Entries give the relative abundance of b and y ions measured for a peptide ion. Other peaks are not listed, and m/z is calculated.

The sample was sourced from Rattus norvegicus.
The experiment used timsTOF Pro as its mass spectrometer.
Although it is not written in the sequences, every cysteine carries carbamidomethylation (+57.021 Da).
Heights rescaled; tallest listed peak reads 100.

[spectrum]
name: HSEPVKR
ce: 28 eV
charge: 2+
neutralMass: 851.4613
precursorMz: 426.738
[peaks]
225.0982 ... 100 [b2]
354.1408 ... 48 [b3]
451.1936 ... 98 [b4]
499.3351 ... 52 [y4]
550.2620 ... 49 [b5]
628.3777 ... 85 [y5]
715.4097 ... 80 [y6]

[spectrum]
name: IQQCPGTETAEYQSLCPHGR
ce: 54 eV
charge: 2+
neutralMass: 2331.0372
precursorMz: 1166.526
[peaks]
232.1404 ... 86 [y2]
370.2085 ... 75 [b3]
466.2521 ... 100 [y4]
530.2391 ... 93 [b4]
626.2827 ... 12 [y5]
627.2919 ... 47 [b5]
739.3668 ... 67 [y6]
785.3610 ... 89 [b7]
826.3988 ... 58 [y7]
954.4574 ... 27 [y8]
1117.5208 ... 12 [y9]
1215.5310 ... 59 [b11]
1246.5634 ... 14 [y10]

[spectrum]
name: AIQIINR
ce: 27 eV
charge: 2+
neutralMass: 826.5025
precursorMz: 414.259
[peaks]
289.1619 ... 51 [y2]
313.1870 ... 28 [b3]
402.2459 ... 95 [y3]
515.3300 ... 100 [y4]
643.3886 ... 91 [y5]

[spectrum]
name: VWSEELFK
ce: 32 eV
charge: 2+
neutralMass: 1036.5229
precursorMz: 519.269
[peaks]
286.1550 ... 34 [b2]
407.2653 ... 43 [y3]
536.3079 ... 100 [y4]
631.2722 ... 30 [b5]
665.3505 ... 15 [y5]
752.3825 ... 62 [y6]
938.4618 ... 77 [y7]

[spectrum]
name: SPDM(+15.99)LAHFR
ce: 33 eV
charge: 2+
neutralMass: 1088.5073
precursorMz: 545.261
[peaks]
447.1544 ... 26 [b4]
459.2463 ... 14 [y3]
530.2834 ... 90 [y4]
643.3674 ... 49 [y5]
790.4028 ... 29 [y6]
905.4298 ... 67 [y7]
915.4029 ... 39 [b8]
1002.4825 ... 100 [y8]

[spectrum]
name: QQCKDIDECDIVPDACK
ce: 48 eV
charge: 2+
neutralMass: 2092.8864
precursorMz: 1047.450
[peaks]
378.1806 ... 100 [y3]
417.1551 ... 98 [b3]
493.2075 ... 47 [y4]
590.2603 ... 57 [y5]
689.3287 ... 40 [y6]
802.4128 ... 41 [y7]
1077.4703 ... 97 [y9]
1321.5399 ... 29 [y11]
1504.6406 ... 20 [b12]
1549.6509 ... 57 [y13]

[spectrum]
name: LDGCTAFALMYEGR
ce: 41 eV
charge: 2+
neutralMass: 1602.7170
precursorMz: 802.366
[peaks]
229.1183 ... 86 [b2]
232.1404 ... 40 [y2]
361.1830 ... 20 [y3]
446.1704 ... 18 [b4]
524.2463 ... 59 [y4]
618.2552 ... 29 [b6]
655.2868 ... 14 [y5]
765.3236 ... 11 [b7]
768.3709 ... 87 [y6]
836.3607 ... 40 [b8]
839.4080 ... 100 [y7]
949.4448 ... 22 [b9]
986.4764 ... 24 [y8]
1057.5135 ... 32 [y9]
1158.5612 ... 26 [y10]
1318.5918 ... 13 [y11]
1372.5912 ... 24 [b12]
1375.6133 ... 14 [y12]
1490.6403 ... 15 [y13]

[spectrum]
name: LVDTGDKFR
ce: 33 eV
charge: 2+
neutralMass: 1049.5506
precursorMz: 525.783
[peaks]
213.1598 ... 12 [b2]
322.1874 ... 5 [y2]
328.1867 ... 4 [b3]
429.2344 ... 8 [b4]
450.2823 ... 30 [y3]
565.3093 ... 15 [y4]
601.2828 ... 4 [b6]
622.3307 ... 28 [y5]
723.3784 ... 36 [y6]
729.3777 ... 6 [b7]
838.4053 ... 100 [y7]
876.4462 ... 2 [b8]
937.4738 ... 21 [y8]

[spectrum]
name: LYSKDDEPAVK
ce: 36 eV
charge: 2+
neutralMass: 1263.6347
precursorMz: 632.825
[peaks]
246.1812 ... 80 [y2]
277.1547 ... 62 [b2]
317.2183 ... 75 [y3]
364.1867 ... 100 [b3]
414.2711 ... 67 [y4]
543.3137 ... 60 [y5]
658.3406 ... 45 [y6]
722.3356 ... 54 [b6]
773.3676 ... 56 [y7]
851.3781 ... 50 [b7]
901.4625 ... 77 [y8]
948.4309 ... 38 [b8]
988.4946 ... 28 [y9]
1019.4680 ... 42 [b9]
1151.5579 ... 48 [y10]